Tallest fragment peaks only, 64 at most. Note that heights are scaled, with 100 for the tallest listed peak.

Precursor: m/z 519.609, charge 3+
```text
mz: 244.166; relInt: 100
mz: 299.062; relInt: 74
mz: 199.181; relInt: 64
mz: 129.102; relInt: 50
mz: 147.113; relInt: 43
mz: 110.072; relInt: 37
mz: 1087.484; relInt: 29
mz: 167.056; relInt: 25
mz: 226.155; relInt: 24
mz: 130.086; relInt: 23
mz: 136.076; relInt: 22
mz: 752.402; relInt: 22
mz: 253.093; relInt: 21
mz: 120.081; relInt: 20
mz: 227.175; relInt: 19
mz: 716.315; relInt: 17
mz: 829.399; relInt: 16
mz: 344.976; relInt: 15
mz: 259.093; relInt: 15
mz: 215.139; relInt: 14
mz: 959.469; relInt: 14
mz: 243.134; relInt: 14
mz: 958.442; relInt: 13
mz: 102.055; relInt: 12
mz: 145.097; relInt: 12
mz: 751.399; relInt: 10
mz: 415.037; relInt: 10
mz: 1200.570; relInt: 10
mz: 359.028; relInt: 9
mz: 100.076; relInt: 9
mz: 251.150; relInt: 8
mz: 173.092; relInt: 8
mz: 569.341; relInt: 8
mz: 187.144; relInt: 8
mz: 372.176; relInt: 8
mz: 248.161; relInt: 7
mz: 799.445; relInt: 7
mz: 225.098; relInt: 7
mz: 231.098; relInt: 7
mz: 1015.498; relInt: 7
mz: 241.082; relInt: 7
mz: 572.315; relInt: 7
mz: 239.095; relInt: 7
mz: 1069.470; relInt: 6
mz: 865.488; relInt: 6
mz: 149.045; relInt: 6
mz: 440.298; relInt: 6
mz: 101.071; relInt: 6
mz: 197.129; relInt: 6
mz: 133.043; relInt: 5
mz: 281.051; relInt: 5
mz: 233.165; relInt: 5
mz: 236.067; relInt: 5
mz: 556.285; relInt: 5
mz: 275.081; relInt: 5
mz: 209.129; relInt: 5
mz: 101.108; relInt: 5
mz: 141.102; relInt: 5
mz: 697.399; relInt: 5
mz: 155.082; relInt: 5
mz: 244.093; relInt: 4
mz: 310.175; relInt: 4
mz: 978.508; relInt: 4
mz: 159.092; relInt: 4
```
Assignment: LLEEIC[Carbamidomethyl]NLGRDPK, near certain, 99%
Modified residues: carbamidomethylation on C6
Formula: C66H113N19O22S
Matched intensity: 40%
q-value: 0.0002
Organism: Mus musculus
Precursor neutral mass: 1555.805 Da
Residues whose order the peaks leave open: E3-I5, N7-L8, G9-D11
Peak annotations:
```text
mz: 244.166; relInt: 100; annotation: y(2)
mz: 299.062; relInt: 74; annotation: n/a
mz: 199.181; relInt: 64; annotation: a(2)
mz: 129.102; relInt: 50; annotation: y(1)-H2O
mz: 147.113; relInt: 43; annotation: y(1)
mz: 110.072; relInt: 37; annotation: n/a
mz: 1087.484; relInt: 29; annotation: n/a
mz: 167.056; relInt: 25; annotation: n/a
mz: 226.155; relInt: 24; annotation: y(2)-H2O
mz: 130.086; relInt: 23; annotation: y(1)-NH3
mz: 136.076; relInt: 22; annotation: n/a
mz: 752.402; relInt: 22; annotation: n/a
mz: 253.093; relInt: 21; annotation: n/a
mz: 120.081; relInt: 20; annotation: n/a
mz: 227.175; relInt: 19; annotation: b(2)
mz: 716.315; relInt: 17; annotation: n/a
mz: 829.399; relInt: 16; annotation: n/a
mz: 344.976; relInt: 15; annotation: n/a
mz: 259.093; relInt: 15; annotation: n/a
mz: 215.139; relInt: 14; annotation: n/a
mz: 959.469; relInt: 14; annotation: y(8)
mz: 243.134; relInt: 14; annotation: n/a
mz: 958.442; relInt: 13; annotation: n/a
mz: 102.055; relInt: 12; annotation: imm. E
mz: 145.097; relInt: 12; annotation: n/a
mz: 751.399; relInt: 10; annotation: n/a
mz: 415.037; relInt: 10; annotation: n/a
mz: 1200.570; relInt: 10; annotation: n/a
mz: 359.028; relInt: 9; annotation: n/a
mz: 100.076; relInt: 9; annotation: n/a
mz: 251.150; relInt: 8; annotation: n/a
mz: 173.092; relInt: 8; annotation: n/a
mz: 569.341; relInt: 8; annotation: n/a
mz: 187.144; relInt: 8; annotation: n/a
mz: 372.176; relInt: 8; annotation: internal LEE
mz: 248.161; relInt: 7; annotation: n/a
mz: 799.445; relInt: 7; annotation: y(7)
mz: 225.098; relInt: 7; annotation: n/a
mz: 231.098; relInt: 7; annotation: n/a
mz: 1015.498; relInt: 7; annotation: n/a
mz: 241.082; relInt: 7; annotation: n/a
mz: 572.315; relInt: 7; annotation: y(5)
mz: 239.095; relInt: 7; annotation: n/a
mz: 1069.470; relInt: 6; annotation: n/a
mz: 865.488; relInt: 6; annotation: n/a
mz: 149.045; relInt: 6; annotation: n/a
mz: 440.298; relInt: 6; annotation: n/a
mz: 101.071; relInt: 6; annotation: n/a
mz: 197.129; relInt: 6; annotation: n/a
mz: 133.043; relInt: 5; annotation: imm. C(cam)
mz: 281.051; relInt: 5; annotation: n/a
mz: 233.165; relInt: 5; annotation: n/a
mz: 236.067; relInt: 5; annotation: n/a
mz: 556.285; relInt: 5; annotation: n/a
mz: 275.081; relInt: 5; annotation: n/a
mz: 209.129; relInt: 5; annotation: n/a
mz: 101.108; relInt: 5; annotation: imm. K
mz: 141.102; relInt: 5; annotation: n/a
mz: 697.399; relInt: 5; annotation: n/a
mz: 155.082; relInt: 5; annotation: n/a
mz: 244.093; relInt: 4; annotation: n/a
mz: 310.175; relInt: 4; annotation: n/a
mz: 978.508; relInt: 4; annotation: n/a
mz: 159.092; relInt: 4; annotation: n/a
```

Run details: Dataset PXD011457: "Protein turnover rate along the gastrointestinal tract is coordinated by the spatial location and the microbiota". The sample is from Mus musculus. Recorded for this sample: fraction: SAX fraction pH 3. The sample was digested using trypsin. These are HCD spectra.